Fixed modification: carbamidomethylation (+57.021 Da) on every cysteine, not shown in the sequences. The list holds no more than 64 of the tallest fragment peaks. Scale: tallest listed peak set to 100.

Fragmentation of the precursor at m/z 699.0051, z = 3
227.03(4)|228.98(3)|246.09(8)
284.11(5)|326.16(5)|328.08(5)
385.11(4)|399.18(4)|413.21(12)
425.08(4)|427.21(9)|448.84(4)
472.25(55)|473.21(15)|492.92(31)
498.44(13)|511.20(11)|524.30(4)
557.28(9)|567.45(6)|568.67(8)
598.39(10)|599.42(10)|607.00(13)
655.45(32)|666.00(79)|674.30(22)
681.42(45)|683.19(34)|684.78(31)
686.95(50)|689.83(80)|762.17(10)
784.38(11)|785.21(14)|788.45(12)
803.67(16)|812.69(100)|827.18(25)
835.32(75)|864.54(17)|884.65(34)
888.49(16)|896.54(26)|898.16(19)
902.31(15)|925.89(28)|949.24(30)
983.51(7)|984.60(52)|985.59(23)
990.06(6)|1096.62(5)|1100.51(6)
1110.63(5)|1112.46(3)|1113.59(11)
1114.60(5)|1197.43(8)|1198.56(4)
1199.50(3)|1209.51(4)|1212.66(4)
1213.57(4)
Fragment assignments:
y2 246.09
y4 472.25
y8 896.54
y8^2 448.84
y9^2 498.44
y10 1110.63
y11 1209.51
y14^2 784.38
y15^2 835.32
y15^3 557.28
y16^2 884.65
y17^2 949.24
b3 328.08
b4 427.21
b10 1100.51
b15^2 812.69
b17^2 925.89
b15-H2O^2 803.67
y4 isotope 473.21
Possible sequences:
#1 TPEVTCVVVDVGHDDPEVK, 0.99
Calculated mass: 2093.9939 Da
Mass error: -0.2 ppm
Bond coverage: 10 of 18
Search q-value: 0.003
Observed mass: 2093.993 Da
Order not shown by the fragments: T1-P2, C6-V8, G12-D15, P16-E17, V18-K19

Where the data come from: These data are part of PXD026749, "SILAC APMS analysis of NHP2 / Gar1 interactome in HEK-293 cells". Sample conditions: organism: Homo sapiens; strain: HEK293 Flp-In T-REx; material: GFP-Trap immunoprecipitate from whole-cell extract; treatment: doxycycline induction of GFP-tagged bait; time: 3 h induction; extract: SDS-PAGE gel slices, in-gel trypsin digest; mixed silac conditions: parental control cells (light), GFP-NHP2 (medium), GFP-GAR1 (heavy). Digestion of the proteins employed trypsin. Instrument = LTQ Orbitrap Elite. Low-resolution MS/MS; allow 0.5 m/z on fragment masses.